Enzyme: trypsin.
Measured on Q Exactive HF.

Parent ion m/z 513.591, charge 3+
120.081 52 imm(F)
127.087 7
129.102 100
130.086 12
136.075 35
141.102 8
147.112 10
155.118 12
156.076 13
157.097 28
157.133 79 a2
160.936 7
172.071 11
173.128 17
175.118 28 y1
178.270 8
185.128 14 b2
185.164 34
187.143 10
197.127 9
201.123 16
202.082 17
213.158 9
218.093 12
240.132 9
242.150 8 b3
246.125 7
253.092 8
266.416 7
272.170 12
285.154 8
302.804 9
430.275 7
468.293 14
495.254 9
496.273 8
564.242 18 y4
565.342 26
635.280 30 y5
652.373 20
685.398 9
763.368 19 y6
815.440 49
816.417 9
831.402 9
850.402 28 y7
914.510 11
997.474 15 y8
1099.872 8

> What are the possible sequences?
1) AIGVSNFSKAEMER, probability 99%

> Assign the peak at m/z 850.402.
The peak at m/z 850.402 belongs to y7, i.e. the last 7 residues (SKAEMER), charge 1+.

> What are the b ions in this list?
b2 and b3.

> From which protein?
Probable NAD(P)H-dependent D-xylose reductase xyl1 (IFM46972_05833, A0A8H3NT43, Aspergillus udagawae), residues 156 to 169 (shared; other genes: 7).

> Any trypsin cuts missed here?
1, C-terminal to K9.